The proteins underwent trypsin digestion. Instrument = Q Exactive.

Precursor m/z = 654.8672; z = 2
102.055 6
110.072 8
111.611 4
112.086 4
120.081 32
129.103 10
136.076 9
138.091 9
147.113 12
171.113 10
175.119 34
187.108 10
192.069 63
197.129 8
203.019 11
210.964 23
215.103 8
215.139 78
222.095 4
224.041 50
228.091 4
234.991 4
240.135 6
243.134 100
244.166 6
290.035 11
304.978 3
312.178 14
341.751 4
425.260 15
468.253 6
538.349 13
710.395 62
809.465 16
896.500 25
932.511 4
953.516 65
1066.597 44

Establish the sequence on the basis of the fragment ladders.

Given a precursor m/z of 654.8672 and a charge of 2+, the neutral mass equals 1307.720 Da.

y series | from C-terminus | start H2O + H+ (19.018):
y1 175.119: +156.101 = R
y2 312.178: +137.059 = H
y3 425.260: +113.082 = L/I
y4 538.349: +113.089 = L/I
y6 710.395: +172.046 = a gap consistent with D + G
y7 809.465: +99.070 = V
y8 896.500: +87.035 = S
y9 953.516: +57.016 = G
y10 1066.597: +113.081 = L/I
Step from the last y ion to MH+: 242.13 = a gap consistent with E + L/I, or K + N

That gives <242.13>LGSV<172.046>LLHR; these steps do not settle the rest. Read L as L or I.

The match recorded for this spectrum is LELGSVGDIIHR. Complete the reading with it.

242.13 Da is LE, whose residues add up to 242.127.
172.046 Da is GD, whose residues add up to 172.048.
Total: 1307.720 Da calculated, 1307.720 Da from the precursor.

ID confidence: 0.99
Peak annotations:
  243.13 b2
  215.14 a2
  953.52 y9
  710.40 y6
  1066.60 y10
  175.12 y1
  896.50 y8
  809.47 y7
  425.26 y3
  312.18 y2
  538.35 y4
  171.11 internal LG
  187.11 internal SV
  110.07 imm. H
  468.25 y9-H2O++
  102.06 imm. E
  112.09 imm. R-NH3